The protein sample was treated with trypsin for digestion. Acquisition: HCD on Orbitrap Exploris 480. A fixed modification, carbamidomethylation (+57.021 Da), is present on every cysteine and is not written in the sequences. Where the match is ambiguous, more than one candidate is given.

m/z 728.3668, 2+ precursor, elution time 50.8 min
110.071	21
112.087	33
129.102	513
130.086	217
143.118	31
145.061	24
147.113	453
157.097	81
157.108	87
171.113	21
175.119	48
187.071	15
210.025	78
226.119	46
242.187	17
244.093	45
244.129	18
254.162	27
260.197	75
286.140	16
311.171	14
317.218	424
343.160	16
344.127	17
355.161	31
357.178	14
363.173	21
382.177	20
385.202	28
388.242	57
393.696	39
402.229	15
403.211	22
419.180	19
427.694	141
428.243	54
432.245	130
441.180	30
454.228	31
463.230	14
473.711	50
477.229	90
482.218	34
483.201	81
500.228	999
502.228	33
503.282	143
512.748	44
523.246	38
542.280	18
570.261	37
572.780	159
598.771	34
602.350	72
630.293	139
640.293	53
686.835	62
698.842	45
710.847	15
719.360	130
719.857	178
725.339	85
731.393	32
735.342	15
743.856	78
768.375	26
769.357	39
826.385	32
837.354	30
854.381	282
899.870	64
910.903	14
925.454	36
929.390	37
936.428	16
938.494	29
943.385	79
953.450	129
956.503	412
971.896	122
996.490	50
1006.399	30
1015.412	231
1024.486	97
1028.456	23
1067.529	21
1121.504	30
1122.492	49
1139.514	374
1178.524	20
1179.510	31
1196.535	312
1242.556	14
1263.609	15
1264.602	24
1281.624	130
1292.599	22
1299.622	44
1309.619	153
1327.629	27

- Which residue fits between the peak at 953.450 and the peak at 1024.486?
  Here the gap is 71.036, a match for alanine (A) with its residue mass of 71.037.

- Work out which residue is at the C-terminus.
  That is lysine (K).

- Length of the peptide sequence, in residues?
  Residue count: 13.

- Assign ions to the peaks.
  147.113 [y1 +K]; 260.197 [y2 +L]; 317.218 [y3 +G]; 432.245 [y4 +D]; 503.282 [y5 +A]; 602.350 [y6 +V]; 731.393 [y7 +E]; 956.503 [y9 +PQ]; 1299.622 [y12 +PMD]; 254.162 [b2 +RP]; 385.202 [b3 +M]; 500.228 [b4 +D]; 725.339 [b6 +PQ]; 363.173 [b6++]; 854.381 [b7 +E]; 427.694 [b7++]; 953.450 [b8 +V]; 477.229 [b8++]; 1024.486 [b9 +A]; 512.748 [b9++]; 1139.514 [b10 +D]; 570.261 [b10++]; 1196.535 [b11 +G]; 598.771 [b11++]; 1309.619 [b12 +L]; 129.102 [y1-H2O]; 130.086 [y1-NH3]; 242.187 [y2-H2O]; 938.494 [y9-H2O]; 1281.624 [y12-H2O]; 482.218 [b4-H2O]; 483.201 [b4-NH3]; 837.354 [b7-NH3]; 419.180 [b7-NH3++]; 936.428 [b8-NH3]; 1121.504 [b10-H2O]; 1122.492 [b10-NH3]; 1178.524 [b11-H2O]; 1179.510 [b11-NH3]; 1292.599 [b12-NH3]; 826.385 [a7]; 925.454 [a8]; 996.490 [a9]; 719.360 [p-H2O++]; 719.857 [p-NH3++]; 143.118 [VA-CO internal]; 171.113 [VA internal]; 187.071 [AD internal]; 226.119 [PQ internal]; 244.093 [ADG internal]; 286.140 [VAD internal]; 343.160 [VADG internal]; 344.127 [PMD internal]; 355.161 [PQE internal]; 357.178 [QEV internal]; 441.180 [PMDP internal]; 454.228 [PQEV internal]; 640.293 [PQEVAD internal]; 112.087 [immonium R-NH3]

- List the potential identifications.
  1. RPMDPQEVADGLK, probability 0.99

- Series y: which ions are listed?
  y1, y2, y3, y4, y5, y6, y7, y9 and y12.

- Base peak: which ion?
  At m/z 500.228 the ion is b4, which denotes the first 4 residues (RPMD), charge 1+.